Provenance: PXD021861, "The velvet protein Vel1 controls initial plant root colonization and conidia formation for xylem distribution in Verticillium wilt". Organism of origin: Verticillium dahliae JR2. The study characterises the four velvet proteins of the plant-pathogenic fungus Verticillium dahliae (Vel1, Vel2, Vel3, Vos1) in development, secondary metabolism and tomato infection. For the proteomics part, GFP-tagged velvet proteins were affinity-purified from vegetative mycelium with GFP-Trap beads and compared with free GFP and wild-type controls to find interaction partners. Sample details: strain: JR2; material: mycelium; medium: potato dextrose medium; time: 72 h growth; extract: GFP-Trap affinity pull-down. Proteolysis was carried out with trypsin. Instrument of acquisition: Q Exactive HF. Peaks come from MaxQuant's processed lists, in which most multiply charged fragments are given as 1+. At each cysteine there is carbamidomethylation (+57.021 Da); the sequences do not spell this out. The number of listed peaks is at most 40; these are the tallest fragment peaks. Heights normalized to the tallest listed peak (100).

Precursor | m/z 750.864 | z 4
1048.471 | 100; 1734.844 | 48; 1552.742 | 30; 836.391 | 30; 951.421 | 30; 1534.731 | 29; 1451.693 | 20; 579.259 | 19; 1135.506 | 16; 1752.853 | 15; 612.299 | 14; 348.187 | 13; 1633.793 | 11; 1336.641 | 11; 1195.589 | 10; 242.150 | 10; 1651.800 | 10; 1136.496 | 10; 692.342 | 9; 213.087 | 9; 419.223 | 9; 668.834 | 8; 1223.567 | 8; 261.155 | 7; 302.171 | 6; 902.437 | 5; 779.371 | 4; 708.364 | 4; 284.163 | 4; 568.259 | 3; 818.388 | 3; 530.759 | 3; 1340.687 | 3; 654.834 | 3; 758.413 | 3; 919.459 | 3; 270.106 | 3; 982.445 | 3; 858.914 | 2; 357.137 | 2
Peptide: LQTDHIGHTGYIN(+0.98)TVTISPDGSLCASGGK - firm, 98%
Mods: deamidation on N13; Share of listed intensity explained: 95%; Backbone bonds with an ion: 20 of 28; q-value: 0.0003; Protein: Uncharacterized protein (BJF96_g993, A0A2J8FT54); Position in protein: 184-212; Protein's organism: Verticillium dahliae; Measured neutral mass: 2999.427 Da; Residues whose order the peaks leave open: L1-Q2, T3-I6, G7-H8, T9-G10, G27-K29
Interpreted peaks:
1048.471  y11
1734.844  b16-H2O
1552.742  b14
836.391  y9
951.421  y10
1534.731  b14-H2O
1451.693  b13
579.259  y6
1135.506  y12
1752.853  b16
612.299  b11(2+)
348.187  y4
1633.793  b15-H2O
1336.641  b12
1195.589  a11
242.150  b2
1651.800  b15
692.342  y7
213.087  PD internal
419.223  y5
668.834  b12(2+)
1223.567  b11
261.155  y3
302.171  TVT internal
902.437  b8
779.371  y8
708.364  b6
284.163  TVT-H2O internal
568.259  y12(2+)
818.388  y9-H2O
530.759  b10(2+)
270.106  PDG internal
357.137  SPDG internal